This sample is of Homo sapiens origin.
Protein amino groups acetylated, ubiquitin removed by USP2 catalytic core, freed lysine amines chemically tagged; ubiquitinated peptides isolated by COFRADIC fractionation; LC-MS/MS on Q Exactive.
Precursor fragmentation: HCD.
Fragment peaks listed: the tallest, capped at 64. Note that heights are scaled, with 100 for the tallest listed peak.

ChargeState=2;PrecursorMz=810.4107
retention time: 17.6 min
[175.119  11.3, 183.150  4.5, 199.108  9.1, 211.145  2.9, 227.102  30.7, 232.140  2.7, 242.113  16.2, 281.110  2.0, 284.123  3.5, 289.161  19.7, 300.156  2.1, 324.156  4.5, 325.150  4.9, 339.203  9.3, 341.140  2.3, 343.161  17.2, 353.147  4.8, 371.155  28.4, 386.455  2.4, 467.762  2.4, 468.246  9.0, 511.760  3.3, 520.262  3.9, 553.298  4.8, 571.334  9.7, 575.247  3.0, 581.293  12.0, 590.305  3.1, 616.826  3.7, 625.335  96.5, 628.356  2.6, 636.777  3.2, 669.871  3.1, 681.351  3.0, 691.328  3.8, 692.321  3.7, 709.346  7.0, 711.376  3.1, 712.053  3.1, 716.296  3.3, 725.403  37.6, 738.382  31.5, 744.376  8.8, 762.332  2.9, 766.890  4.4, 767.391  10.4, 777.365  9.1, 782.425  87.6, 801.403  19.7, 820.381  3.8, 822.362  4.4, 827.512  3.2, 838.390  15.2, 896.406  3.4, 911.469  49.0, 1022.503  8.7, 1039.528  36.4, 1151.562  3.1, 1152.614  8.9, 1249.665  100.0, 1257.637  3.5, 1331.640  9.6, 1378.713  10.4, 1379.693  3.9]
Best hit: SGPEPLQEGPGPKGGRG (0.99)
Modified residues: none; Molecular formula: C68H110N22O24; Precursor mass error: +0.3 ppm; Organism: Homo sapiens; Stretches of unproven order: P12-G14, R16-G17
Fragment ions:
internal-PL-CO: 183.150
internal-PE-CO: 199.108
internal-PL: 211.145
internal-PE: 227.102
y2: 232.140
b3: 242.113
internal-GPE: 284.123
y3: 289.161
internal-PEP: 324.156
internal-PLQ: 339.203
a4: 343.161
b4-H2O: 353.147
b4: 371.155
internal-EPLQ: 468.246
y11-NH3++: 511.760
y11++: 520.262
a6: 553.298
y6: 571.334
b6: 581.293
y13-NH3++: 616.826
y13++: 625.335
y7: 628.356
y14-NH3++: 681.351
b7-NH3: 692.321
b7: 709.346
y8: 725.403
y15++: 738.382
y16++: 766.890
y9: 782.425
parent-H2O++: 801.403
b8-H2O: 820.381
b8: 838.390
y10: 911.469
y11-NH3: 1022.503
y11: 1039.528
y12: 1152.614
y13: 1249.665
y14: 1378.713